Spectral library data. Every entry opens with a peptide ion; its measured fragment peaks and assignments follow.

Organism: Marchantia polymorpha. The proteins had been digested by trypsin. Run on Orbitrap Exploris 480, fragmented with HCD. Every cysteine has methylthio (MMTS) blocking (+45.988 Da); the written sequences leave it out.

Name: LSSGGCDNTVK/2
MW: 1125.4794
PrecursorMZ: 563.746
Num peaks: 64
120.081 26
125.107 13
129.066 5
129.102 17 y1-H2O
130.086 10 y1-NH3
136.076 28
143.118 19
145.060 10 int SG
147.076 9 int SS-CO
147.113 27 y1
155.118 13
157.061 5 int SS-H2O
171.113 5
173.128 67 a2
175.071 7 int SS
175.119 4
178.086 7
183.112 14 b2-H2O
184.071 7 int SGG-H2O
201.123 37 b2
202.082 5 int SGG
223.107 100
233.165 29
246.181 8 y2
248.160 4
251.102 9
258.144 4
261.159 4
270.145 7 b3-H2O
345.212 24
347.229 8 y3
432.244 14
444.247 4 y4-NH3
454.684 7 y9-H2O 2+
461.271 19 y4
489.193 5
517.116 4
545.331 5
576.298 11 y5
616.368 4
617.372 6
663.185 8
681.198 6
695.384 6
703.399 4
704.400 9
725.295 18 y6
737.313 6
762.253 5 b8-H2O
782.316 25 y7
802.359 9
817.445 4
818.441 5
839.337 48 y8
857.446 4
858.442 5
866.355 11
874.464 14
875.464 32
908.359 6 y9-H2O
926.369 66 y9
977.383 4
995.386 9 y10-H2O
1013.402 53 y10
Est. probability: 0.99

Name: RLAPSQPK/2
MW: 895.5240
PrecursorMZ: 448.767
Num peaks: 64
129.066 2
129.102 34 y1-H2O
130.086 6 y1-NH3
147.106 2
147.112 28 y1
157.108 5
175.118 6
193.060 2
203.085 3
209.128 2
211.143 2
213.123 2
219.645 4 b4 2+
225.171 3
226.155 23 y2-H2O
227.139 4 y2-NH3
240.157 2
244.165 100 y2
249.163 4
253.165 3 b2-NH3
254.155 6 b5-H2O 2+
262.669 7
263.662 3
271.674 2
295.138 4 int PSQ-H2O
310.175 7
312.177 5
313.150 4 int PSQ
313.234 3 a3
318.185 3 b6-H2O 2+
324.203 2 b3-NH3
341.229 27 b3
354.212 4 y3-H2O
355.196 7 y3-NH3
426.256 2
431.250 4
438.280 2 b4
439.762 3 precursor-H2O 2+
440.255 16 precursor-NH3 2+
444.219 5
497.318 10 a5
507.302 18 b5-H2O
524.329 5
525.313 36 b5
531.284 4
542.340 21
556.309 4 y5
595.297 3
595.368 3
602.325 6
606.334 4
607.368 3
608.349 8
623.362 8
625.377 71 a6
627.344 2 y6
635.361 6 b6-H2O
636.345 8 b6-NH3
653.372 97 b6
740.424 2 y7
750.418 2 b7
754.456 4
767.454 2
768.434 10
Est. probability: 0.99

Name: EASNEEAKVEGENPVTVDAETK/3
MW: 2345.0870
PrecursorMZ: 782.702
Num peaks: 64
129.102 24 y1-H2O
147.113 7 y1
155.081 11
169.133 31 int PV-CO
173.092 30 a2
183.076 11 b2-H2O
187.071 10 int EG
197.128 14 int PV
201.086 16 b2
201.123 5 int VT
202.081 10 int SN
226.082 5 int NE-H2O
244.092 8 int NE
248.160 26 y2
270.108 6 b3-H2O
288.119 6 b3
298.176 7 int PVT
316.114 5 int EGE
331.124 4 int SNE
339.129 6
359.193 7 y3-H2O
377.201 5 y3
384.151 5 b4-H2O
448.239 29 y4
460.167 4 int SNEE
471.250 7 y9-H2O 2+
480.255 19 y9 2+
512.271 7 int PVTVD
513.193 15 b5-H2O
514.179 5 b5-NH3
516.229 5
520.251 4
531.205 7 b5
543.275 5
563.267 24 y5
614.313 6
625.206 5
640.291 4
642.237 7 b6-H2O
657.319 7
662.334 25 y6
712.351 6
714.260 4 b7-NH3
728.356 5
745.370 8 y7-H2O
758.371 4
763.382 100 y7
844.433 6 y8-H2O
857.400 6
862.451 27 y8
940.440 9 b9-H2O
958.445 8 b9
959.503 70 y9
1069.479 7 b10-H2O
1073.532 12
1087.493 5 b10
1256.544 5
1259.611 7 y12
1273.554 6 b12
1352.566 5
1369.589 8 b13-H2O
1387.593 15 b13
1388.631 12
1487.720 6 y14
Est. probability: 0.99